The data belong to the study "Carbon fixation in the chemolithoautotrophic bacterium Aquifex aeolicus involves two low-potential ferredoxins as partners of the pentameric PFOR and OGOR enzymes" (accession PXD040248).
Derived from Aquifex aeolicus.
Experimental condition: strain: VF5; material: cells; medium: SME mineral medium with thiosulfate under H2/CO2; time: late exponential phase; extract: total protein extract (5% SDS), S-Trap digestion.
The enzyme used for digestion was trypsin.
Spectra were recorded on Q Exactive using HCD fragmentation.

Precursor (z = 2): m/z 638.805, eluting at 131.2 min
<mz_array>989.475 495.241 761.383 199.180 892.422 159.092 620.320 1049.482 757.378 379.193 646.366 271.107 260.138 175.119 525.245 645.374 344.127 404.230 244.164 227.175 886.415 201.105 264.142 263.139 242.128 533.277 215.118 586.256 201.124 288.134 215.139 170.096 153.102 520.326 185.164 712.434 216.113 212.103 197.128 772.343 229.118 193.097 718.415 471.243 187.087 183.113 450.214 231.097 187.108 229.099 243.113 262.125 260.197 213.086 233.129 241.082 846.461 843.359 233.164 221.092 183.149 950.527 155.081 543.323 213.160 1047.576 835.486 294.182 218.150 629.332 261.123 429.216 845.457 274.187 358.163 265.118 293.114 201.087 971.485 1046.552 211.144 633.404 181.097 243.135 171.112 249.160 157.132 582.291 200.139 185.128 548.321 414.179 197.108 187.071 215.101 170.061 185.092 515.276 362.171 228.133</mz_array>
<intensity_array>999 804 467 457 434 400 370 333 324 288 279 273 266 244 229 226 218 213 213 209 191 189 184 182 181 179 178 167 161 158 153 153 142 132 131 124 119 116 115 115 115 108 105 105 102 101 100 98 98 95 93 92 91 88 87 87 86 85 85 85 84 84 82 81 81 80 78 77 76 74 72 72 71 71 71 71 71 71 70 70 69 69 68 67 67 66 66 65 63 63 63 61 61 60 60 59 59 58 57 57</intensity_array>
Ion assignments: y(2) +AK at 218.150, y(3) +W at 404.230, y(4) +E at 533.277, y(6) +DI at 761.383, y(7) +M at 892.422, y(8) +P at 989.475, y(8) 2+ at 495.241, b(2) +WT at 288.134, y(2)-H2O at 200.139, y(2)-NH3 at 201.124, y(5)-NH3 at 629.332, a(2) at 260.138, internal PMD at 344.127, internal DIE at 358.163, internal IEW at 429.216, internal PMDIE at 586.256, immonium W at 159.092
Peptide candidates:
- WTPMDIEWAK: 0.99
Mods: none; Elemental formula: C60H85N13O16S; Matched intensity: 32%; Backbone bonds with an ion: 6 of 9; Source protein: Phosphoenolpyruvate synthase (ppsA, O67899); Protein positions: 319-328; Species: Aquifex aeolicus; Order taken from the database: W1-T2, D5-I6, A9-K10